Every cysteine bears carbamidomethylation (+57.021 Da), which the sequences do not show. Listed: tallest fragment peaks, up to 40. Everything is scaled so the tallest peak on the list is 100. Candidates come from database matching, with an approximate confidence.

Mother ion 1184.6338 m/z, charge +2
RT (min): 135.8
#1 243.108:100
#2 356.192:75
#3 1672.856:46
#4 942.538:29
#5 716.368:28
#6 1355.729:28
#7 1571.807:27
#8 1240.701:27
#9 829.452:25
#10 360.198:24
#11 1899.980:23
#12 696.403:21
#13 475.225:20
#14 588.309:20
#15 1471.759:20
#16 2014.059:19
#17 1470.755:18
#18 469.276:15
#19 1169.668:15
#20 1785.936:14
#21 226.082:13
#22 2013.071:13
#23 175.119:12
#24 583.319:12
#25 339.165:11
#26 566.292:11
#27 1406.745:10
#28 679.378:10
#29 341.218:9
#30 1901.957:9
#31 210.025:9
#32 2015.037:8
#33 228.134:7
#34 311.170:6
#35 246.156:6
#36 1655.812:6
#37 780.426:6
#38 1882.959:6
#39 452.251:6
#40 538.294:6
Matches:
#1 NQILNLTTDN[+0.9840]ANILLQIDNAR | 99%
Calculated monoisotopic mass: 2367.2394 Da
Mass error: +5.8 ppm
Matched intensity: 94%
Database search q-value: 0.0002
Source protein: Keratin, type I cytoskeletal 10 (KRT10, P13645)
Protein positions: 208-228
Taxon: Homo sapiens
Measured neutral mass: 2367.253 Da
Labelled peaks: {"175.119": "y1", "226.082": "b2-NH3", "228.134": "internal-LN", "243.108": "b2", "246.156": "y2", "339.165": "b3-NH3", "341.218": "internal-ILN", "356.192": "b3", "360.198": "y3", "452.251": "b4-NH3", "469.276": "b4", "475.225": "y4", "566.292": "b5-NH3", "583.319": "b5", "588.309": "y5", "679.378": "b6-NH3", "696.403": "b6", "716.368": "y6", "780.426": "b7-NH3", "829.452": "y7", "942.538": "y8", "1169.668": "y10", "1240.701": "y11", "1355.729": "y12", "1470.755": "y13", "1471.759": "y13 isotope", "1571.807": "y14", "1655.812": "y15-NH3", "1672.856": "y15", "1785.936": "y16", "1882.959": "y17-NH3", "1899.980": "y17", "2013.071": "y18", "2014.059": "y18 isotope"}

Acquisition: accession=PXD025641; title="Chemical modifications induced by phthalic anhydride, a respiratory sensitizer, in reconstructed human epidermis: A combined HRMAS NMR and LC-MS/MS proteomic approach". The sample analysed here came from Homo sapiens. Sample details: material: reconstructed human epidermis. Proteins were digested with trypsin. Mass spectrometer used: Q Exactive HF.